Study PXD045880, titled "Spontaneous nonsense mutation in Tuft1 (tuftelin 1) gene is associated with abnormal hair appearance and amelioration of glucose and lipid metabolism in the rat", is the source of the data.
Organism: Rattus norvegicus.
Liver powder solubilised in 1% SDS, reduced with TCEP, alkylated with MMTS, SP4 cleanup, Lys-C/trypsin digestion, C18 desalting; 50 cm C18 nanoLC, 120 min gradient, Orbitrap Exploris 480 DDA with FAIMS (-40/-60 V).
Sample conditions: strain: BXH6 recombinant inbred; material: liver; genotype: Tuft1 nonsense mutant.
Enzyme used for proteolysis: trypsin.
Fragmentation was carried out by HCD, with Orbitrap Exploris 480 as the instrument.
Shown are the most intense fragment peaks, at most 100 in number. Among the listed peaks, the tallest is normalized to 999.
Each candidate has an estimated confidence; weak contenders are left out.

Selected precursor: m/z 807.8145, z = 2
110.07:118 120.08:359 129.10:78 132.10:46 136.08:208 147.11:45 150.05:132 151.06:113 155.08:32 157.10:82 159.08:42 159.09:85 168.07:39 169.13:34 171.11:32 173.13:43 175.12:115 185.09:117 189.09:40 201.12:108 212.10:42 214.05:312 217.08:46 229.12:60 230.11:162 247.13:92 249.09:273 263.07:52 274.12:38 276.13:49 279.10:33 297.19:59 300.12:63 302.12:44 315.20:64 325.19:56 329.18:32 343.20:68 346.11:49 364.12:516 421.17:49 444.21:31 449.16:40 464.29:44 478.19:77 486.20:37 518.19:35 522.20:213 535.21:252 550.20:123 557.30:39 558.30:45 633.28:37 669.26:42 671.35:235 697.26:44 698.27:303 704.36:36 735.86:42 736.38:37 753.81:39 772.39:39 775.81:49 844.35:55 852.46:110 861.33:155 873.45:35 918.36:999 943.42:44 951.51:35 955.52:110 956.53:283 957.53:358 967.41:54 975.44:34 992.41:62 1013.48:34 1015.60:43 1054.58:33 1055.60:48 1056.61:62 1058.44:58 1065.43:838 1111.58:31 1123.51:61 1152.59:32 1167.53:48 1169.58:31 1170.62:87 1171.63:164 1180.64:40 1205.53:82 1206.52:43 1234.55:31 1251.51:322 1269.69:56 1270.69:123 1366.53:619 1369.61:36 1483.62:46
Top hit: TM(ox)DWFGYYGGPC(mmts)R (high)
PTMs: oxidation on M2 and methylthio (MMTS) blocking on C12; Formula: C72H95N17O20S3; Precursor mass error: +2.7 ppm; Share of listed intensity explained: 53%; From protein: 4-hydroxy-2-oxoglutarate aldolase, mitochondrial (Hoga1, A6JHA2); Taxon: Rattus norvegicus; Measured neutral mass: 1613.614 Da
Peaks accounted for: 120.08 = imm. F, 136.08 = imm. Y, 155.08 = int GP, 159.09 = imm. W, 175.12 = y1+, 185.09 = b2-CH4SO+, 212.10 = int GGP, 249.09 = b2+, 263.07 = int M(ox)D, 300.12 = b3-CH4SO+, 346.11 = b3-H2O+, 364.12 = b3+, 421.17 = y3+, 478.19 = y4+, 486.20 = b4-CH4SO+, 522.20 = a4+, 535.21 = y5+, 550.20 = b4+, 698.27 = y6+, 775.81 = p-CH4SO++, 861.33 = y7+, 918.36 = y8+, 1065.43 = y9+, 1251.51 = y10+, 1366.53 = y11+